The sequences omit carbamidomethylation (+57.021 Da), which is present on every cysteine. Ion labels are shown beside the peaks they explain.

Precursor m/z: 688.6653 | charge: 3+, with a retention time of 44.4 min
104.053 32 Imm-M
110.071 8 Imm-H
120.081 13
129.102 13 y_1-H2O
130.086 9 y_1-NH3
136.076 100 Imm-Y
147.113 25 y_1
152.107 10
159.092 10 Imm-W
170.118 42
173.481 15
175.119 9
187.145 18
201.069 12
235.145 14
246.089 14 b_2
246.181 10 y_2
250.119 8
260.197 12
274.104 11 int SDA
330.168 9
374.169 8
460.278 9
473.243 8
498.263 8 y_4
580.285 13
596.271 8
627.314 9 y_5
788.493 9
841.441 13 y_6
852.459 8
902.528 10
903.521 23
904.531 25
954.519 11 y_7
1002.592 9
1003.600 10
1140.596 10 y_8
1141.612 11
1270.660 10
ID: MNYSDAIEWLK(hib)EHDVK 90%
Formula: C92H138N22O30S
Calculated monoisotopic mass: 2062.9670 Da
Share of listed intensity explained: 47%
Bonds covered: 8 of 15
Protein match: Asparagine--tRNA ligase, cytoplasmic (Nars1, Q8BP47)
Position in protein: 402-417
Organism: Mus musculus
Order taken from the database: M1-N2, Y3-E8, H13-D14

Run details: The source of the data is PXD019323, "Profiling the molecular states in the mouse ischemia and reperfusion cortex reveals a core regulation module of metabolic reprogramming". The biological material was derived from Mus musculus. The proteins had been digested by trypsin. Acquisition details: instrument Q Exactive Plus, fragmentation HCD.